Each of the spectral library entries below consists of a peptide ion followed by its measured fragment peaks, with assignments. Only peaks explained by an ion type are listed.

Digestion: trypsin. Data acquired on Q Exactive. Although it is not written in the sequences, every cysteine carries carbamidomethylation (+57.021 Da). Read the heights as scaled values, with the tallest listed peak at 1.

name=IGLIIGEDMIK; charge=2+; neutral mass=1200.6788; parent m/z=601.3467
m/z Intensity annotation
86.10 1.000 imm. L/I
805.41 0.405 y7
692.33 0.354 y6
284.20 0.303 b3
260.20 0.191 y2
918.50 0.176 y8
171.11 0.147 b2
129.10 0.145 y1-18
147.11 0.129 y1
1088.60 0.122 y10
302.10 0.107 internal-GED
84.08 0.088 imm. K-17
506.26 0.086 y4
433.14 0.084 internal-GEDM
391.24 0.068 y3
369.29 0.067 a4
130.09 0.054 y1-17
143.12 0.046 a2
415.18 0.042 internal-IGED
397.28 0.041 b4
Confidence: almost certain

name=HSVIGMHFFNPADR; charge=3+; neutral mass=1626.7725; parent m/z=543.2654
m/z Intensity annotation
866.42 1.000 y7
719.35 0.964 y6
625.31 0.557 b6
175.12 0.503 y1
458.24 0.461 y4
120.08 0.417 imm. F
762.37 0.379 b7
572.28 0.365 y5
1003.48 0.363 y8
607.30 0.297 b6-18
225.10 0.219 b2
1191.53 0.205 y10
494.27 0.151 b5
441.21 0.147 y4-17
187.11 0.132 internal-SV
1304.62 0.120 y11
744.37 0.120 b7-18
597.32 0.112 a6
187.07 0.084 internal-AD
159.11 0.081 internal-SV-28
158.09 0.071 y1-17
555.25 0.070 y5-17
1490.73 0.064 y13
1134.52 0.061 y9
324.17 0.059 b3
Confidence: almost certain

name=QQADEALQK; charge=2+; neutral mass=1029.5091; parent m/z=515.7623
m/z Intensity annotation
625.26 1.000 b6-18
240.10 0.836 b2-17
774.40 0.780 y7
84.04 0.651 imm. E-18
258.15 0.579 y2-17
738.34 0.520 b7-18
703.36 0.484 y6
101.07 0.459 a1
316.11 0.406 internal-ADE
588.34 0.386 y5
86.10 0.379 imm. L/I
147.11 0.360 y1
459.29 0.335 y4
129.10 0.315 y1-18
275.17 0.303 y2
130.09 0.294 y1-17
554.22 0.287 b5-18
84.08 0.286 imm. K-17
425.18 0.266 b4-18
257.16 0.263 y2-18
388.26 0.198 y3
387.15 0.176 internal-ADEA
239.11 0.167 b2-18
570.33 0.163 y5-18
245.08 0.161 internal-DE
311.14 0.141 b3-17
866.40 0.126 b8-18
242.15 0.110 internal-LQ
187.07 0.106 internal-AD
426.16 0.095 b4-17
201.09 0.085 internal-EA
257.13 0.082 b2
757.37 0.068 y7-17
884.45 0.063 y8-18
429.20 0.062 internal-DEAL
102.06 0.055 imm. E
867.39 0.046 b8-17
442.27 0.036 y4-17
Confidence: almost certain